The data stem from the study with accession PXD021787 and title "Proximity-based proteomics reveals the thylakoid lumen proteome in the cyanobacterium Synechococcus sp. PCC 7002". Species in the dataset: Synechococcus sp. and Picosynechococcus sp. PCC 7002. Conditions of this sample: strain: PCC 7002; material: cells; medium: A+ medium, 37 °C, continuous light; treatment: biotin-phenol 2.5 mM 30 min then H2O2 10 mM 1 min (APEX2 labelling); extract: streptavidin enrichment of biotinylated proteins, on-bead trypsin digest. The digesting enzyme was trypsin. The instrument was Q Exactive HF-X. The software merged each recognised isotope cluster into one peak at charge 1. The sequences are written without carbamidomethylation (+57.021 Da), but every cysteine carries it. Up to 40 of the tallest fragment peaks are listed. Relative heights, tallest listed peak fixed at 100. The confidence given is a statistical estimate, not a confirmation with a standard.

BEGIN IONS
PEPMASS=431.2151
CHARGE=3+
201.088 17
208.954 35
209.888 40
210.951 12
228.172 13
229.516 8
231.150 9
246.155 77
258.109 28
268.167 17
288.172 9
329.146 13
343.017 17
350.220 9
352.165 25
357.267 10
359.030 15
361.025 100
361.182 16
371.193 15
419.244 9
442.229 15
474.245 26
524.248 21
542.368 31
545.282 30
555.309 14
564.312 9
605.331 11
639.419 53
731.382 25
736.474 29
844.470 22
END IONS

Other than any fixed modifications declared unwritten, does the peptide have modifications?
No, none to report.

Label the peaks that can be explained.
  246.155 y2 +AR
  361.182 y3 +D
  524.248 y4 +Y
  228.172 b2 +KV
  605.331 b5 +ETF

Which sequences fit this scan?
KVETFYYDAR
Reliability: very high

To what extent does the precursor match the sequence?
Using the theoretical m/z of 431.2154, one obtains an error of -0.8 ppm.

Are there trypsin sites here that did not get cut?
Missed cleavage count: 1; located after K1.